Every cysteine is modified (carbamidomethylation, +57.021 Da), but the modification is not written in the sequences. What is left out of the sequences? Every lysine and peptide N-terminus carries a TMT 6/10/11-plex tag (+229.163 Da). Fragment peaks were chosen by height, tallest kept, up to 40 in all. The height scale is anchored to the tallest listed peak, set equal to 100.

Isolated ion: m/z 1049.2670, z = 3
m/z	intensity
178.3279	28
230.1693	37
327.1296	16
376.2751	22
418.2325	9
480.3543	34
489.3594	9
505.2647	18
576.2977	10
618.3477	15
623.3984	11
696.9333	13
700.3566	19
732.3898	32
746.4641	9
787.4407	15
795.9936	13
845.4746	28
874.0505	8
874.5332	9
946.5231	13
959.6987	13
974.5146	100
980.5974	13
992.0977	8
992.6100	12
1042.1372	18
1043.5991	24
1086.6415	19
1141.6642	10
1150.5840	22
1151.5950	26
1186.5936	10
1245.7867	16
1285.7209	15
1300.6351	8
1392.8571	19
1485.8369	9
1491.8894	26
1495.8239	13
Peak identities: 376.2751 is y1, 489.3594 is y2, 959.6987 is y4, 480.3543 is y4²⁺, 1245.7867 is y7, 623.3984 is y7²⁺, 1392.8571 is y8, 696.9333 is y8²⁺, 746.4641 is y9²⁺, 795.9936 is y10²⁺, 874.0505 is y12²⁺, 980.5974 is y14²⁺, 1086.6415 is y16²⁺, 418.2325 is b2, 505.2647 is b3, 618.3477 is b4, 732.3898 is b5, 845.4746 is b6, 974.5146 is b7, 1186.5936 is b9, 1300.6351 is b10, 946.5231 is a7, 1043.5991 is precursor-NH3³⁺, 327.1296 is internal PDN, 230.1693 is whole tag
Peptide: GMSLNLEPDNVGVVVFGNDKLIK
Confidence: confident
PTMs: only the fixed ones
Mass error: -1.1 ppm
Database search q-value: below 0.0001
Protein: ATP synthase F(1) complex subunit alpha, mitochondrial (ATP5F1A, P25705)
Organism: Homo sapiens
Stretches of unproven order: G1-M2, P8-D9, G12-V13, G17-D19, K20-L21

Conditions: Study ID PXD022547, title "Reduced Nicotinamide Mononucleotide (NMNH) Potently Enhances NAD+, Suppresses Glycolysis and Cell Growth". The sample under study is from Homo sapiens. Enzymatic digestion was performed using trypsin. Acquisition: HCD on Orbitrap Fusion Lumos.